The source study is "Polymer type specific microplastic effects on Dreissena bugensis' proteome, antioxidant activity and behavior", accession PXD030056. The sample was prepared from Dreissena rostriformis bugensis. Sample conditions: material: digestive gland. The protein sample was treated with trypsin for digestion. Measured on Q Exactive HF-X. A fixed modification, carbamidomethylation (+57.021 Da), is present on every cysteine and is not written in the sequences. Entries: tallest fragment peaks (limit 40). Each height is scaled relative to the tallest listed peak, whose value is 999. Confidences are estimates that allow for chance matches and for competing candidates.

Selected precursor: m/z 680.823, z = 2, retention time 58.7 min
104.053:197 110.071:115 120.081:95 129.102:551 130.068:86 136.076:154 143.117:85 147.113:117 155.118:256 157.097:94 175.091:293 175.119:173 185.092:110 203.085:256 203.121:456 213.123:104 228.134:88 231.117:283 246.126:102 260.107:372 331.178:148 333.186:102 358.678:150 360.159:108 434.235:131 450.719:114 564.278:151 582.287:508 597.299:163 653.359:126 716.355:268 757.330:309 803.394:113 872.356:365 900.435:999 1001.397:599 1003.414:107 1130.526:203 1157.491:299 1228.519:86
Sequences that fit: {"VMETPSPQCVGR": "secure, 99%"}
Molecular formula: C55H93N17O19S2; Calculated mass: 1359.6275 Da; Intensity explained: 34%; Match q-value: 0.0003; From protein: Ras GTPase-activating protein-binding protein 2 (DPMN_027039, A0A9D4LUI1); Protein positions: 2-13; Stretches of unproven order: V1-M2, P7-G11
Peak annotations: immonium M = 104.053; y1 = 175.119; a2 = 203.121; b2 = 231.117; y6++ = 358.678; b3 = 360.159; y8++ = 450.719; y6 = 716.355; y7 = 803.394; y8 = 900.435; y10 = 1130.526